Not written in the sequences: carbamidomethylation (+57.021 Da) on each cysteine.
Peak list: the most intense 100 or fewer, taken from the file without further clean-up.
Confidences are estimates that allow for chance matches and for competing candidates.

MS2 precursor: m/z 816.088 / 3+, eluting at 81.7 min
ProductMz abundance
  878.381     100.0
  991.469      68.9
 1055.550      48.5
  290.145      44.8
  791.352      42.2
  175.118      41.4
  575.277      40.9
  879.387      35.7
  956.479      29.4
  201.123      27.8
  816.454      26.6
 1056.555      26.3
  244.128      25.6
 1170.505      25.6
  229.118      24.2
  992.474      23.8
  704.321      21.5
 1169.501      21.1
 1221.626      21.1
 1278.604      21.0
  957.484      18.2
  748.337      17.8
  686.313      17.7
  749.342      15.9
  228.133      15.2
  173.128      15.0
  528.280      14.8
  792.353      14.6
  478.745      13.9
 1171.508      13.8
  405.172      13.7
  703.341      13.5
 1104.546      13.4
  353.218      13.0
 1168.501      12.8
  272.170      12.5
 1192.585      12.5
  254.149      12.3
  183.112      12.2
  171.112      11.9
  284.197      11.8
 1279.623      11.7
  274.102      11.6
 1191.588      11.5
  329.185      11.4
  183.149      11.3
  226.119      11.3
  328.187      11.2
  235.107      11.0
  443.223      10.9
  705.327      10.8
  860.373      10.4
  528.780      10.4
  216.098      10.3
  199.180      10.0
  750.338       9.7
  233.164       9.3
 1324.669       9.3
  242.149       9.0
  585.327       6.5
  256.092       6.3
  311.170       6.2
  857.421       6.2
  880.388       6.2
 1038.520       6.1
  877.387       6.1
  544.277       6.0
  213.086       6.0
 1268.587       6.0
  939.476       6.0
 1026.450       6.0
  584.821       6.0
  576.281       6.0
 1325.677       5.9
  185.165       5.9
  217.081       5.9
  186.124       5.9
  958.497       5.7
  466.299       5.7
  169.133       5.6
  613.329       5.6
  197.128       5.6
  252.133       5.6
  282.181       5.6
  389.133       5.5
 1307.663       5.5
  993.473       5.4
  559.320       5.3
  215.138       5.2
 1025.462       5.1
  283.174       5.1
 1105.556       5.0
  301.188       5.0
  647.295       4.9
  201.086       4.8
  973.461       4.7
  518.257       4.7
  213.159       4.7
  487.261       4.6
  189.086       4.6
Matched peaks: y1 +R at 175.12, y2 +D at 290.15, y3 +D at 405.17, y4 +I at 518.26, y5 +G at 575.28, y6 +E at 704.32, y7 +S at 791.35, y8 +S at 878.38, y9 +L at 991.47, y10 +L at 1104.55, y11 +S at 1191.59, y12 +S at 1278.60, b3 +AGS at 216.10, b4 +I at 329.19, b5 +N at 443.22, b7 +PY at 703.34, b9 +PG at 857.42, b10 +V at 956.48, b11 +V at 1055.55, y8-H2O at 860.37, y9-H2O at 973.46, b4-H2O at 311.17, b7-NH3 at 686.31, b11-NH3 at 1038.52, b14-H2O at 1324.67, a4 at 301.19, GI internal at 171.11, SI-CO internal at 173.13, SI-H2O internal at 183.11, VI-CO internal at 185.17, SE-CO internal at 189.09, SI internal at 201.12, VI internal at 213.16, SE internal at 217.08, IN internal at 228.13, ID internal at 229.12, PGV internal at 254.15, SEG-H2O internal at 256.09, SEG internal at 274.10, PGVV internal at 353.22, PGVVI internal at 466.30, PYPGVV internal at 613.33, y5 iso1 at 576.28, y6 iso1 at 705.33, y7 iso1 at 792.35, y8 iso1 at 879.39, y8 iso2 at 880.39, b10 iso1 at 957.48, y9 iso1 at 992.47, y9 iso2 at 993.47, b11 iso1 at 1056.56, y10 iso1 at 1105.56, y11 iso1 at 1192.59, b14-H2O iso1 at 1325.68
Possible identities:
- AGSINPYPGVVISSLLSSEGIDDR (confidence 0.99)
Mods: none
Chemical formula: C106H172N28O38
Calculated mass: 2445.2387 Da
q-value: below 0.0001
From protein: DUF1995 domain-containing protein (PHATR_44212, B5Y5Q7)
Protein positions: 162-185
Taxon: Phaeodactylum tricornutum
Order taken from the database: A1-S3, P6-Y7, P8-G9

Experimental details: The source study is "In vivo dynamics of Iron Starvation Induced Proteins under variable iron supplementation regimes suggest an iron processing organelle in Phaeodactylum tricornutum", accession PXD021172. Sample source (organism): Phaeodactylum tricornutum. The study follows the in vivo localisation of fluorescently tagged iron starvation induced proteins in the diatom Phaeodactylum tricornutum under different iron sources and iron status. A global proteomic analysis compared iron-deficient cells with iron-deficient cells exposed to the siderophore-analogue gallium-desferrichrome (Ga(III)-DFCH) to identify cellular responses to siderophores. Sample details: material: cells. Proteins were proteolysed with trypsin. The instrument was Q Exactive Plus.